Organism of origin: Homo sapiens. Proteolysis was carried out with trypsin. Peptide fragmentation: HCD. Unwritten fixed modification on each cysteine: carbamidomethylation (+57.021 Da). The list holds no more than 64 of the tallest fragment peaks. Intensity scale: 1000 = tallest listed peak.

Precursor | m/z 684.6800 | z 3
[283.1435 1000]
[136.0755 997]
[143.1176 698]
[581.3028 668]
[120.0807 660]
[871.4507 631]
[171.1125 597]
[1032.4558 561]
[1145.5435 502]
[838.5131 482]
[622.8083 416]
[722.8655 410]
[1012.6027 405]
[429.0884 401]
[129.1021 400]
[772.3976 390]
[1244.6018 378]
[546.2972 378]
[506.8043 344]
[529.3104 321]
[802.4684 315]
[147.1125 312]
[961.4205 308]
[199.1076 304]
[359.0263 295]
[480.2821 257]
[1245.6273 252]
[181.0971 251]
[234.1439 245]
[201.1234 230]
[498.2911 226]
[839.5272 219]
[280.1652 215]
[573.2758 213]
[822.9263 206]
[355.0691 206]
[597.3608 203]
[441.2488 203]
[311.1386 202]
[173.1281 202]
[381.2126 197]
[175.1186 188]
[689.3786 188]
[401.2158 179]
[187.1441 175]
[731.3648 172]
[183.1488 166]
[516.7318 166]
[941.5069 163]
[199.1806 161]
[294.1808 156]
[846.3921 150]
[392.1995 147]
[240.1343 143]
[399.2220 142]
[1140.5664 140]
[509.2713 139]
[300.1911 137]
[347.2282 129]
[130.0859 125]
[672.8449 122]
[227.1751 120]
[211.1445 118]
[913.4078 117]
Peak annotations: 175.1186: y1 +R, 401.2158: y3 +PE, 529.3104: y4 +K, 731.3648: y6 +SD, 846.3921: y7 +D, 961.4205: y8 +D, 1032.4558: y9 +A, 516.7318: y9^2+, 1145.5435: y10 +I, 573.2758: y10^2+, 1244.6018: y11 +V, 622.8083: y11^2+, 722.8655: y13^2+ +TV, 772.3976: y14^2+ +V, 822.9263: y15^2+ +T, 871.4507: y16^2+ +P, 581.3028: y16^3+, 311.1386: b2 +FY, 283.1435: a2, 171.1125: int. PT-CO, 173.1281: int. TV-CO, 181.0971: int. PT-H2O, 199.1076: int. PT, 201.1234: int. TV, 300.1911: int. VTV, 399.2220: int. PTVT, 498.2911: int. PTVTV, 597.3608: int. PTVTVV, 120.0807: imm. F, 136.0755: imm. Y
Best candidate: FYPTVTVVIADDSDKPER [confident, 99%]
Formula: C92H142N22O31 | Mass error: -1.4 ppm | Intensity explained: 58% | Backbone bonds with an ion: 13 of 17 | Organism: Homo sapiens | Order not shown by the fragments: F1-Y2, T6-V7, S13-D14, P16-E17